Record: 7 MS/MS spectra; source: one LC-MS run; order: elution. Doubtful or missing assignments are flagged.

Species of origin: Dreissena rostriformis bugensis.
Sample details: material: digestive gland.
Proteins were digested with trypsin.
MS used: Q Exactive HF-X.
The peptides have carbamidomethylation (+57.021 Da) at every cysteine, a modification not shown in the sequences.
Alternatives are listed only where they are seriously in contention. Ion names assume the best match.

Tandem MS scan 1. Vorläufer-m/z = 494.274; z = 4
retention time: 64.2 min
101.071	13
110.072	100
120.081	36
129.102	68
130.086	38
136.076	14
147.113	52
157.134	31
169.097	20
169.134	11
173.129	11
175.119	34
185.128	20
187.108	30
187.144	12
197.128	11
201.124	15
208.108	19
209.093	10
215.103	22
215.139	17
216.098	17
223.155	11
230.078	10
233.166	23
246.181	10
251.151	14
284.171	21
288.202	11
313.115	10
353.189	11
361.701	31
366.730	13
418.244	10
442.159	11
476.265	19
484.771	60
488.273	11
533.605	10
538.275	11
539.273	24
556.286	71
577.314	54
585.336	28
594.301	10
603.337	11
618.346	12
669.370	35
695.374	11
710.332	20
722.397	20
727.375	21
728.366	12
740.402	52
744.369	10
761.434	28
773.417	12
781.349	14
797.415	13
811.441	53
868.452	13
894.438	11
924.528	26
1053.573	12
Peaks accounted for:
y1 +K	147.113
y2 +V	246.181
y5 +EDI	603.337
y6 +H	740.402
y7 +G	797.415
y8 +A	868.452
y13²⁺	695.374
b6	585.336
b7 +H	722.397
b7²⁺	361.701
b8²⁺ +I	418.244
b16³⁺	539.273
y1-H2O	129.102
y1-NH3	130.086
b2-NH3	169.097
b7-NH3²⁺	353.189
b10-H2O²⁺	488.273
Imm-H	110.072
Proposed sequence: KGNTALHIASLAGHEDIVK
ID confidence: 0.99
Also possible: none
Protein match: Ankyrin (DPMN_032706, A0A9D4RKC4); Protein positions: 81-99; Precursor neutral mass: 1973.067 Da

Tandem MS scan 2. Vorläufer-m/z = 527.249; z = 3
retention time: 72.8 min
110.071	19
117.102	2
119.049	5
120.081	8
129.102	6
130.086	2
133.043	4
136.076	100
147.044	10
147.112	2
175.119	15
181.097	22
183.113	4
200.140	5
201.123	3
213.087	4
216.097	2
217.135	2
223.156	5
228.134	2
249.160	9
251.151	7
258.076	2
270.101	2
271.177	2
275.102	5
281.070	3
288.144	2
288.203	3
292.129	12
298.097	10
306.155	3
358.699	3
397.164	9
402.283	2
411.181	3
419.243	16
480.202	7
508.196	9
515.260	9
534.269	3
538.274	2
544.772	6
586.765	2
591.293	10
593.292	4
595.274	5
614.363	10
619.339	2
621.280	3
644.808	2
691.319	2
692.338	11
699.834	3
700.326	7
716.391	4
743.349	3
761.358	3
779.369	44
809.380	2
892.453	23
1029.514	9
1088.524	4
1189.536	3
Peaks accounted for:
y1 +R	175.119
y2 +L	288.203
y3 +M	419.243
y4 +D	534.269
y5 +G	591.293
y6 +T	692.338
y7 +S	779.369
y8 +L	892.453
y9 +H	1029.514
y9²⁺	515.260
y10 +C	1189.536
y10²⁺	595.274
y11²⁺ +V	644.808
b2 +YQ	292.129
y2-NH3	271.177
y7-H2O	761.358
y10-NH3²⁺	586.765
y12-H2O²⁺	699.834
y12-NH3²⁺	700.326
b2-NH3	275.102
internal-LS-H2O	183.113
internal-QV-CO	200.140
internal-LS	201.123
internal-HL-CO	223.156
internal-QV	228.134
internal-HL	251.151
internal-CH-CO	270.101
internal-CH	298.097
internal-VCH	397.164
internal-CHL	411.181
Imm-H	110.071
Imm-C(cam)	133.043
Imm-Y	136.076
Proposed sequence: YQVCHLSTGDMLR
ID confidence: 0.99
Also possible: none
Precursor neutral mass: 1578.725 Da

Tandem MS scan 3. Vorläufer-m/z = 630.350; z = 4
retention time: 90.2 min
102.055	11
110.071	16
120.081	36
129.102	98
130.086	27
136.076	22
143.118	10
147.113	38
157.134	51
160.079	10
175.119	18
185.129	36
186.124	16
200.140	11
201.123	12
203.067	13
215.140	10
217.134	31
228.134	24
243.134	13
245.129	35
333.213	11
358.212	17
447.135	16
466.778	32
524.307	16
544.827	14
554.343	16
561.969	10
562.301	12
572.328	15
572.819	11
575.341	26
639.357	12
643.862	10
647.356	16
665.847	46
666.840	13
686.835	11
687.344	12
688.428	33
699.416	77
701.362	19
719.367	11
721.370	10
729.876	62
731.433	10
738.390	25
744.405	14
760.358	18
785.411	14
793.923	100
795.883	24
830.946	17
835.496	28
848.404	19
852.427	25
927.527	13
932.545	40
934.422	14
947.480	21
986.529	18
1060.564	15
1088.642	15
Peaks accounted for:
y1 +K	147.113
y3 +SV	333.213
y5 +LE	575.341
y6 +I	688.428
y7 +F	835.496
y8 +P	932.545
y8²⁺	466.778
b5	554.343
b12²⁺	665.847
b13²⁺ +A	701.362
b14²⁺ +G	729.876
b15²⁺ +K	793.923
b16³⁺ +P	561.969
y1-H2O	129.102
y1-NH3	130.086
b14-NH3²⁺	721.370
b15-NH3²⁺	785.411
internal-VGA	228.134
internal-PFI	358.212
Imm-E	102.055
Imm-F	120.081
Imm-Y	136.076
b16³⁺ isotope	562.301
Proposed sequence: RINLGVGAYRDDAGKPFILESVK
ID confidence: 0.90
Also possible: none
Protein match: Aspartate aminotransferase (DPMN_173417, A0A9D4E5F0); Protein positions: 59-81; Precursor neutral mass: 2517.371 Da

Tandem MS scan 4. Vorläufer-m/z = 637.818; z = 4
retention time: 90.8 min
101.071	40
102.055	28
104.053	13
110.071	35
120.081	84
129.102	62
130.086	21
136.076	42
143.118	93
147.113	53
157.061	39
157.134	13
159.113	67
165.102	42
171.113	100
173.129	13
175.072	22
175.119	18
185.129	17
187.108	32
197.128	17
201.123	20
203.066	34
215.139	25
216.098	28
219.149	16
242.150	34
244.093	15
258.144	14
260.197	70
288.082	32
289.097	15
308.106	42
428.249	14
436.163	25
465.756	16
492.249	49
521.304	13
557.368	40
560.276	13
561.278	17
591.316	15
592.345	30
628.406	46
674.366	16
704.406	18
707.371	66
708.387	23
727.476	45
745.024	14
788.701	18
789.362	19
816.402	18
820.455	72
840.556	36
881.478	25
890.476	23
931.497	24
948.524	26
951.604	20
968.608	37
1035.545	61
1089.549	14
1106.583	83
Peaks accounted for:
y1 +K	147.113
y2 +I	260.197
y7	881.478
y12²⁺	708.387
b2 +SD	203.066
y1-H2O	129.102
y1-NH3	130.086
a2	175.072
Imm-E	102.055
Imm-H	110.071
Imm-F	120.081
Imm-Y	136.076
Proposed sequence: SDENNEFVVVHNGIITNYKDIK
ID confidence: 0.60
Also possible: none
Precursor neutral mass: 2547.243 Da

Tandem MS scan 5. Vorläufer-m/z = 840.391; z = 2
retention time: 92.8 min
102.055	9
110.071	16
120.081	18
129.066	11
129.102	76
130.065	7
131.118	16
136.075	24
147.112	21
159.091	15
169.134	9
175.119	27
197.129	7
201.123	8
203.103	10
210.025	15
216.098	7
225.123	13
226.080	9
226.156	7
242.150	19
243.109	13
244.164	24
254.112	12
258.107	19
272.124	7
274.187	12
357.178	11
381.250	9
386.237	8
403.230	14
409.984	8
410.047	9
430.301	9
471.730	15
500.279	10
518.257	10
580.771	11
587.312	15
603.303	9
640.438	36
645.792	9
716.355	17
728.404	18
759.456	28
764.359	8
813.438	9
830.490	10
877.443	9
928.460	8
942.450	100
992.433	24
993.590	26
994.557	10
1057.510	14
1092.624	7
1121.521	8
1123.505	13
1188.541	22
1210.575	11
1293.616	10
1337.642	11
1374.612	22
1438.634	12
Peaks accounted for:
y1 +R	175.119
y3 +VE	403.230
y4 +D	518.257
y6 +M(+15.99)V	764.359
y7 +L	877.443
y9 +ED	1121.521
y12 +GEM	1438.634
b2 +LQ	242.150
y9-CH4SO	1057.510
y12-CH4SO	1374.612
b2-NH3	225.123
Imm-E	102.055
Proposed sequence: LQGEMEDLM(+15.99)VDVER
ID confidence: 0.90
Also possible: none
Precursor neutral mass: 1678.767 Da

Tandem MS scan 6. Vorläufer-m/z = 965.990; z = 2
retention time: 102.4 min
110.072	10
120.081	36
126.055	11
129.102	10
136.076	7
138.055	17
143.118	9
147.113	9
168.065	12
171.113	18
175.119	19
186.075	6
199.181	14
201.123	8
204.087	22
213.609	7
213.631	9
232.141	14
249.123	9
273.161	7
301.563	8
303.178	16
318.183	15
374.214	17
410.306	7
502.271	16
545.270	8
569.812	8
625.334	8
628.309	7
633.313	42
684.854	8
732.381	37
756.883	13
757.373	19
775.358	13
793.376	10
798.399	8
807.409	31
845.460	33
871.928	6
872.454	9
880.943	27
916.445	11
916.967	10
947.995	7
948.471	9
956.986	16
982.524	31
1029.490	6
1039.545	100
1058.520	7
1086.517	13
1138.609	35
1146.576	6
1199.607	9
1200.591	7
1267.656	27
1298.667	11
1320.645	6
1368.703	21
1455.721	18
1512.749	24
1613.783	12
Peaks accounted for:
y1 +R	175.119
y2 +G	232.141
y3 +A	303.178
y4 +A	374.214
y5 +Q	502.271
y6 +M	633.313
y7 +V	732.381
y8 +L	845.460
y9 +H	982.524
y10 +G	1039.545
y11 +V	1138.609
y11²⁺	569.812
y12 +E	1267.656
y13 +T	1368.703
y13²⁺	684.854
y14 +S	1455.721
y15 +G	1512.749
y15²⁺	756.883
y16 +T	1613.783
y16²⁺	807.409
y17²⁺ +F	880.943
y18²⁺ +A	916.445
b2 +VA	171.113
b3 +F	318.183
b8	793.376
b11 +VGH	1086.517
b12 +L	1199.607
b13 +V	1298.667
y12-H2O²⁺	625.334
y16-H2O²⁺	798.399
y17-H2O²⁺	871.928
b6-H2O	545.270
b8-H2O	775.358
a2	143.118
a11	1058.520
precursor-H2O²⁺	956.986
internal-FT	249.123
Imm-H	110.072
Imm-F	120.081
Proposed sequence: VAFTGSTEVGHLVMQAAGR
ID confidence: 0.99
Also possible: none
Protein match: Omega-crystallin (DPMN_137936, A0A9D4G6D6); Protein positions: 233-251; Precursor neutral mass: 1929.965 Da

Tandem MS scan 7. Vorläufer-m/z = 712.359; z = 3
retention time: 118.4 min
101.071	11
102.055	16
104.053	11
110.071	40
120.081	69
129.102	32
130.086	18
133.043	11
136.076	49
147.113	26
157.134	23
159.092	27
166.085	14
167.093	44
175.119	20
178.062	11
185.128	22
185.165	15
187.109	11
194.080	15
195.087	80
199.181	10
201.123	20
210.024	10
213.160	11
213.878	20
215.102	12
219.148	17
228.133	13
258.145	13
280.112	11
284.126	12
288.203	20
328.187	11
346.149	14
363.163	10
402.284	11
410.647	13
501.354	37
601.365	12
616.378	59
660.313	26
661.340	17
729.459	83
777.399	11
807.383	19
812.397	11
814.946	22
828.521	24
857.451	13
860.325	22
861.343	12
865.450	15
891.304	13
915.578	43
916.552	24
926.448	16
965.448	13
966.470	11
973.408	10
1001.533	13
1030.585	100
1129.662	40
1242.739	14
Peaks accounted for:
y1 +K	147.113
y3 +VR	402.284
y4 +V	501.354
y5 +D	616.378
y6 +L	729.459
y7 +V	828.521
y8 +S	915.578
y9 +D	1030.585
b2 +GH	195.087
y1-H2O	129.102
y1-NH3	130.086
a2	167.093
internal-VL-CO	185.165
internal-SV	187.109
internal-VL	213.160
internal-DV	215.102
internal-VLD	328.187
Imm-E	102.055
Imm-H	110.071
Imm-F	120.081
Imm-Y	136.076
Proposed sequence: GHYTEGAELFDSVLDVVRK
ID confidence: 0.90
Also possible: none
Protein match: Tubulin/FtsZ GTPase domain-containing protein (DPMN_132405, A0A9D4JD25); Protein positions: 104-122; Precursor neutral mass: 2134.055 Da